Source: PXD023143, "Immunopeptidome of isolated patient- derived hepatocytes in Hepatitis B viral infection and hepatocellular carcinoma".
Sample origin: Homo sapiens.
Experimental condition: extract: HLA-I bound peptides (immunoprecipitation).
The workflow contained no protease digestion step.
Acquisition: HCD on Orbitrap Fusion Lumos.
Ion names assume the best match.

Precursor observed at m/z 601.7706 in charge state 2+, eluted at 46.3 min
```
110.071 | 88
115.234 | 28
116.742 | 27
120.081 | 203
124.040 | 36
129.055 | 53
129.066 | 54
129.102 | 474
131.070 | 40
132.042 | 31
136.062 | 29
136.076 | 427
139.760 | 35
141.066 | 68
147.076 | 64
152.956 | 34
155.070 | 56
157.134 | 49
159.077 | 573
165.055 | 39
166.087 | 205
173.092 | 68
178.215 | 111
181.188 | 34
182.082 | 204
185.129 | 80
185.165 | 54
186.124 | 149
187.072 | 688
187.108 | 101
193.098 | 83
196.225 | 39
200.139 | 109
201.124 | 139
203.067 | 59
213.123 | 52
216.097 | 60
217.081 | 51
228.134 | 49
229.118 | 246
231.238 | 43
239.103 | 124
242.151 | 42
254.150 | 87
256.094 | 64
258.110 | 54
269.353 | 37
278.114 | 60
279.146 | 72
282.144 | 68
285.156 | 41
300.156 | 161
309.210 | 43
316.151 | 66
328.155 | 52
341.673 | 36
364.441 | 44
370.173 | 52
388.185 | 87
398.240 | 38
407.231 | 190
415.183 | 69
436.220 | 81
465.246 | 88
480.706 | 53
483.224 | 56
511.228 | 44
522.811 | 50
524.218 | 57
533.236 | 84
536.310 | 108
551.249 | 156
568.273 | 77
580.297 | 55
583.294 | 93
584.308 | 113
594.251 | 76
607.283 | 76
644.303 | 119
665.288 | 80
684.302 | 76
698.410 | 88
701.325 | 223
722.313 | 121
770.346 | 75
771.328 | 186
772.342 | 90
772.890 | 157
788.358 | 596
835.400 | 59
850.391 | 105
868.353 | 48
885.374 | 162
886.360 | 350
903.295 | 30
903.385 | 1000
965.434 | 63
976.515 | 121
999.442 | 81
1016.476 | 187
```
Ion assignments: 182.082: y1 | 239.103: y2 | 644.303: y5 | 701.325: y6 | 788.358: y7 | 903.385: y8 | 1016.476: y9 | 187.072: b2 | 300.156: b3 | 415.183: b4 | 850.391: b8 | 511.228: b10(2+) | 684.302: y6-NH3 | 770.346: y7-H2O | 771.328: y7-NH3 | 885.374: y8-H2O | 886.360: y8-NH3 | 999.442: y9-NH3 | 282.144: b3-H2O | 159.077: a2 | 157.134: int. AL-CO | 185.129: int. AL | 186.124: int. GK | 201.124: int. LD-CO | 203.067: int. DS | 229.118: int. LD | 278.114: int. YN | 316.151: int. LDS | 388.185: int. DSGK | 436.220: int. SGKY | 136.076: Y immonium
Matches:
1. DALDSGKYNGY - 99%
Elemental formula: C52H75N13O20 | Theoretical neutral mass: 1201.5251 Da | Matched intensity: 55% | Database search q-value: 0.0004 | Measured neutral mass: 1201.527 Da | Order not shown by the fragments: D1-A2, K7-Y8